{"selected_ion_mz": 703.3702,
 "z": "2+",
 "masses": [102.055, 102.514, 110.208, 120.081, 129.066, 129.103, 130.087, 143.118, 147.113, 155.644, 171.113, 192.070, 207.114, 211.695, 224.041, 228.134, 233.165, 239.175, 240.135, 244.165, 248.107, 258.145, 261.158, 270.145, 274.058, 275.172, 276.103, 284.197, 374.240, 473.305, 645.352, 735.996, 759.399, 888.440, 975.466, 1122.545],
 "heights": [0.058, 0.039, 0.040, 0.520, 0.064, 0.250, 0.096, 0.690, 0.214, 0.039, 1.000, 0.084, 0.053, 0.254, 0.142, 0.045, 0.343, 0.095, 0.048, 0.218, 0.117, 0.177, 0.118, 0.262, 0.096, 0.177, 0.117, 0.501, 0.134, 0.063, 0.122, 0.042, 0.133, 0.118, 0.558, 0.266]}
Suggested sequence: AVLFSENGDVVQK, 99%
Calculated mass: 1404.7249 Da
Share of listed intensity explained: 77%
Protein match: Gluconokinase (gntK, P12011)
Position in protein: 17-29
Species: Bacillus subtilis
Neutral mass: 1404.726 Da
Fragment annotation: 102.055 is imm. E; 120.081 is imm. F; 129.103 is y1-H2O+; 130.087 is y1-NH3+; 143.118 is a2+; 147.113 is y1+; 171.113 is b2+; 228.134 is internal-VQ; 233.165 is internal-LF-CO; 258.145 is y2-NH3+; 261.158 is internal-LF; 275.172 is y2+; 284.197 is b3+; 374.240 is y3+; 473.305 is y4+; 645.352 is y6+; 759.399 is y7+; 888.440 is y8+; 975.466 is y9+; 1122.545 is y10+

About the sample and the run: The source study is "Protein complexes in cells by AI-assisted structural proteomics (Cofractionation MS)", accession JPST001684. Species: Bacillus subtilis subsp. subtilis str. 168. Sample conditions: strain: 168. Digestion protease: trypsin. The data come from Q Exactive.